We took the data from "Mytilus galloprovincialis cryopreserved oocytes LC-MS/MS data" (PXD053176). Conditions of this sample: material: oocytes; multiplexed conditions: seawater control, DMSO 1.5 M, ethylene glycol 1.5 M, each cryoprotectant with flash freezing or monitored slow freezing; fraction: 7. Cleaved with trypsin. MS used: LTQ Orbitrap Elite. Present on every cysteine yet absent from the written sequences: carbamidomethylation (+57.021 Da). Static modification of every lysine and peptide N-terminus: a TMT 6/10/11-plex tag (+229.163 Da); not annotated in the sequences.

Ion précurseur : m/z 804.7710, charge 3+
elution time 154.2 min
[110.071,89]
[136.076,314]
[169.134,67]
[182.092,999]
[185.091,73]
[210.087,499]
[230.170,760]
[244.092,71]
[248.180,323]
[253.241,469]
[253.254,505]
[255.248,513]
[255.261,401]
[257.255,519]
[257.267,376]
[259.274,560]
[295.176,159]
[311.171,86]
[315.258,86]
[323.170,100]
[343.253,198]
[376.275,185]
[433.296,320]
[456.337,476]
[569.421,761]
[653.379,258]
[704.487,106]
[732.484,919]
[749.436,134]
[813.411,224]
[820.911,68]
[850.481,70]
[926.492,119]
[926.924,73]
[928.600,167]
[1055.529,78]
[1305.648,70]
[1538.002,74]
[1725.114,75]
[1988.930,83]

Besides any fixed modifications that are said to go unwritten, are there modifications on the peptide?
Negative.

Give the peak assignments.
immonium Y 136.076, whole tag 230.170, int. PVN 311.171, a(1) 315.258, b(1) 343.253, y(1) 376.275, y(2) 433.296, b(2) 456.337, b(3) 569.421, y(4) 653.379, a(4) 704.487, b(4) 732.484, y(5) 813.411, y(6) 926.492, b(6) 928.600, y(7) 1055.529

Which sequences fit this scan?
LLLYPVNSNNELCGYGK
How sure: 99%

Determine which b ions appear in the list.
b1, b2, b3, b4 and b6.

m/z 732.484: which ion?
The signal at m/z 732.484 is annotated b(4): the first 4 residues (LLLY), charge 1+.